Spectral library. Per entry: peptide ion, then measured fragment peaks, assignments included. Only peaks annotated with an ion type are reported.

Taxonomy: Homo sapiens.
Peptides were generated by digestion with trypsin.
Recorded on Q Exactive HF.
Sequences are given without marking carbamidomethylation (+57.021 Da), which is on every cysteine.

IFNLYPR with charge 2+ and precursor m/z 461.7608
BEGIN PEAKS
120.081 Th / 74 <immonium F>
136.076 Th / 5 <immonium Y>
175.118 Th / 19 <y1>
233.164 Th / 56 <a2>
255.145 Th / 23 <y2-NH3>
261.160 Th / 6 <b2>
262.117 Th / 7 <int FN>
272.172 Th / 20 <y2>
375.202 Th / 6 <b3>
435.235 Th / 15 <y3>
548.318 Th / 26 <y4>
645.336 Th / 19 <y5-NH3>
662.360 Th / 100 <y5>
809.425 Th / 50 <y6>
END PEAKS
Conf.: near certain